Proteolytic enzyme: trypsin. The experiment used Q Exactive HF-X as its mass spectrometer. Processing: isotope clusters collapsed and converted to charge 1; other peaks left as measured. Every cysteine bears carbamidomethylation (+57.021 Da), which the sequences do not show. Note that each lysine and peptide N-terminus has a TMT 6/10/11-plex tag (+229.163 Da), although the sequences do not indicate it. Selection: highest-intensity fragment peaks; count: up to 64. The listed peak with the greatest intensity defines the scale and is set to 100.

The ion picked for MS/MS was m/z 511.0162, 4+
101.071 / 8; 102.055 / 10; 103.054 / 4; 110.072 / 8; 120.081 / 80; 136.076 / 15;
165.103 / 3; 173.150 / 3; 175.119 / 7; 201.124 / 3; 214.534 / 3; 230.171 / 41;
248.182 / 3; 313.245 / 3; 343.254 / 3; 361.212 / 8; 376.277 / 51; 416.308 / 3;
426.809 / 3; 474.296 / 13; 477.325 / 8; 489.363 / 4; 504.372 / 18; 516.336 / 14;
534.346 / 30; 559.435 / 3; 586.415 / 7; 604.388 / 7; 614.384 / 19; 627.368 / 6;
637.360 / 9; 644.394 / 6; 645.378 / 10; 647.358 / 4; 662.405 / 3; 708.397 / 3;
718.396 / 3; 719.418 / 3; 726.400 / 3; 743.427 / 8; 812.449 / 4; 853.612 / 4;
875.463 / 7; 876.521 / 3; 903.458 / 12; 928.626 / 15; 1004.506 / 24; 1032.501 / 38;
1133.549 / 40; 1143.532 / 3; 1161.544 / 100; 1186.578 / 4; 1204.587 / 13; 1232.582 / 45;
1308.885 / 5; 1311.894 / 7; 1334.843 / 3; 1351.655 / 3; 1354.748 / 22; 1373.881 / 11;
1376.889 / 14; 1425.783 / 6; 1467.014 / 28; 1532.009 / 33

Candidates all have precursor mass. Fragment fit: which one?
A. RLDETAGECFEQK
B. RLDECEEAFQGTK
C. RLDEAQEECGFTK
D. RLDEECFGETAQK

The answer is RLDECEEAFQGTK, option B. Matched b and y ions: 3 for A, 10 for B, 4 for C and 4 for D.

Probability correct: 99%
Marked peaks: 101.071 is imm. Q | 102.055 is imm. E | 120.081 is imm. F | 230.171 is whole tag | 376.277 is y1+ | 477.325 is y2+ | 516.336 is y3-H2O+ | 534.346 is y3+ | 614.384 is b3+ | 644.394 is y4-H2O+ | 645.378 is y4-NH3+ | 662.405 is y4+ | 726.400 is b4-NH3+ | 743.427 is b4+ | 875.463 is a5+ | 903.458 is b5+ | 1004.506 is a6+ | 1032.501 is b6+ | 1133.549 is a7+ | 1143.532 is b7-H2O+ | 1161.544 is b7+ | 1204.587 is a8+ | 1232.582 is b8+